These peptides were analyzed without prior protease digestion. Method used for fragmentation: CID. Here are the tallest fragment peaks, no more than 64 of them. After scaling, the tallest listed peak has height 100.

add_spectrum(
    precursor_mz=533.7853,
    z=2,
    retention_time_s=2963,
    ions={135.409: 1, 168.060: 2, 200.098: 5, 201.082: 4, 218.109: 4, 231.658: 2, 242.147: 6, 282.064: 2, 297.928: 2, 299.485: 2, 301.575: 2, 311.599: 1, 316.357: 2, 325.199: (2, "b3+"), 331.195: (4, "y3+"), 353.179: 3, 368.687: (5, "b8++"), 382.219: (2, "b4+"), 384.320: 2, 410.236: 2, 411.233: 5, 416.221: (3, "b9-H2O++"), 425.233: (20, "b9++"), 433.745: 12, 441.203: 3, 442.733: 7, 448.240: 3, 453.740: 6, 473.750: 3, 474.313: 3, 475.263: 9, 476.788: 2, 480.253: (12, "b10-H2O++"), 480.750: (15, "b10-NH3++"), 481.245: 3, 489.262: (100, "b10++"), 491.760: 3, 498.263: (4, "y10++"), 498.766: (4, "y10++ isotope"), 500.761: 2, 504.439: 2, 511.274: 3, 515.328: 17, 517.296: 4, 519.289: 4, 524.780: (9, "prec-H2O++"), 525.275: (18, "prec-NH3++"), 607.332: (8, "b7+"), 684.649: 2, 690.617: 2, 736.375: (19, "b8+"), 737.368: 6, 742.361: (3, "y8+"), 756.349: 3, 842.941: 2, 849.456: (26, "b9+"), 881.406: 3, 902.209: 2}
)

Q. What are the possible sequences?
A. APRGPGAELQA
Certainty: near certain